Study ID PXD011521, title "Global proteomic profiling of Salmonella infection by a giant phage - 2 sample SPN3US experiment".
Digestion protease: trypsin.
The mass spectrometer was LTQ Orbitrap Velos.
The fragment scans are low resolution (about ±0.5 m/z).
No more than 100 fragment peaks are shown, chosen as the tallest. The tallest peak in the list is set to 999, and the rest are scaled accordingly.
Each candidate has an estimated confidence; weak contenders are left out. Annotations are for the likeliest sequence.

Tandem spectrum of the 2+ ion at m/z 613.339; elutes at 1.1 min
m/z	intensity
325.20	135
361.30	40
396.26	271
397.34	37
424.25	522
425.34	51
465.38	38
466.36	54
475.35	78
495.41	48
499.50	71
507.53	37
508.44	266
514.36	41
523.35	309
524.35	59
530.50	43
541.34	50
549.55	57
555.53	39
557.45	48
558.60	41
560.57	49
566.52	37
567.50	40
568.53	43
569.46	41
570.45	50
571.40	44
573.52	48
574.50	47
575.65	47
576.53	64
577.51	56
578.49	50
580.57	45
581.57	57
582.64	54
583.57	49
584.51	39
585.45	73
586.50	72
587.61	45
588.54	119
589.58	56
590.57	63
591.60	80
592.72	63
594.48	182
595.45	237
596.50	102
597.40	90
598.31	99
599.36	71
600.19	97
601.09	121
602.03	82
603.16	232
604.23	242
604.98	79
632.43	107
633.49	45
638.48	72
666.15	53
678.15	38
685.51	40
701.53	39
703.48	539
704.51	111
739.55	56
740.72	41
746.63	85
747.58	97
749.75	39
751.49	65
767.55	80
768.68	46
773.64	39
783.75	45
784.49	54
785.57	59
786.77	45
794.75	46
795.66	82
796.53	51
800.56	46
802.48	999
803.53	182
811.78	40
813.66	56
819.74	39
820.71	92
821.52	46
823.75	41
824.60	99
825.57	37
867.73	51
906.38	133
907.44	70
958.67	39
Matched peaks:
- 361.30: y3 +TLK
- 475.35: y4 +N
- 588.54: y5 +L
- 703.48: y6 +D
- 802.48: y7 +V
- 958.67: y9 +GV
- 508.44: y10++ +G
- 325.20: b4
- 424.25: b5 +V
- 523.35: b6 +V
- 751.49: b8 +DL
- 570.45: y5-H2O
- 784.49: y7-H2O
- 396.26: a5
- 604.23: precursor-H2O++
- 425.34: b5 isotope
- 524.35: b6 isotope
- 589.58: y5 isotope
- 704.51: y6 isotope
- 803.53: y7 isotope
Candidate peptides:
1. VE[-18.0106]GGVVDLNTLK (0.85)
Modifications: dehydration on E2
Theoretical neutral mass: 1224.6714 Da
Matched intensity: 45%
Measured neutral mass: 1224.663 Da